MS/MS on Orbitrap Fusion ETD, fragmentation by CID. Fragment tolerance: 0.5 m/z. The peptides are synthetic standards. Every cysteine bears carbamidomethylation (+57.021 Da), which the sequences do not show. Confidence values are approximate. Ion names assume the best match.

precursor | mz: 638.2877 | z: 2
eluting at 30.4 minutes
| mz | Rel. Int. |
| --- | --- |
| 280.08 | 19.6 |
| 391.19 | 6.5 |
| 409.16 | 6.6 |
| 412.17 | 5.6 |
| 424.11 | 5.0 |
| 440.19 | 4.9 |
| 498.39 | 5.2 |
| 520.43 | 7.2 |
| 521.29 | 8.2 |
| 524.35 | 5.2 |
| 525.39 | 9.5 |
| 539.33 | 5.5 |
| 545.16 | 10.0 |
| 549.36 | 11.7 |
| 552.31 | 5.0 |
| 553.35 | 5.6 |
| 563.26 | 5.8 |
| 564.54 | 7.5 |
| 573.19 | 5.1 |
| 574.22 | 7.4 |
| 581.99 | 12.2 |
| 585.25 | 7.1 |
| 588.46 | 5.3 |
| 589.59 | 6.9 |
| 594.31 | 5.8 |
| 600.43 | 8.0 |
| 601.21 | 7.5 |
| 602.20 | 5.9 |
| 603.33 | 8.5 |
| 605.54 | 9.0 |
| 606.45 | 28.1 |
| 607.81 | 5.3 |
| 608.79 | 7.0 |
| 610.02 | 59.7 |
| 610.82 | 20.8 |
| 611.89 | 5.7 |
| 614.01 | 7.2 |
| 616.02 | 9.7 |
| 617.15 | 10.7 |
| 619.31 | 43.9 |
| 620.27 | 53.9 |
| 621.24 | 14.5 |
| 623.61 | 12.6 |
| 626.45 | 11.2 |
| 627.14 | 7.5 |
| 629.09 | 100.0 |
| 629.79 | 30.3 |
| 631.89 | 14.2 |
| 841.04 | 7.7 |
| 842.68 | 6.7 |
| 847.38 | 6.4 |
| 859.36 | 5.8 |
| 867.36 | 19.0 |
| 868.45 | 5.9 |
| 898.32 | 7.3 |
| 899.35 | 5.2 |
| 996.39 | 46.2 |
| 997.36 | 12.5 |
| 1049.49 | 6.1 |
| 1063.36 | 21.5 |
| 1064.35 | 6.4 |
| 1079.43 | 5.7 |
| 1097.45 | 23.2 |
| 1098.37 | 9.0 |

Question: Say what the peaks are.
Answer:
| m/z | ion |
|---|---|
| 280.08 | y2 +TC |
| 409.16 | y3 +E |
| 847.38 | y7 |
| 424.11 | y7^2 |
| 1063.36 | y9 +DT |
| 581.99 | y10^2 +V |
| 867.36 | b8 |
| 996.39 | b9 +E |
| 1097.45 | b10 +T |
| 549.36 | b10^2 |
| 1079.43 | b10-H2O |
| 629.09 | precursor-H2O^2 |
| 868.45 | b8+i |
| 997.36 | b9+i |
| 1064.35 | y9+i |
| 1098.37 | b10+i |

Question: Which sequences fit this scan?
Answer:
  LVDTHGPFETC [0.99]

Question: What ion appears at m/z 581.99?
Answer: At m/z 581.99: y10^2, corresponding to the last 10 residues (VDTHGPFETC), charge 2+.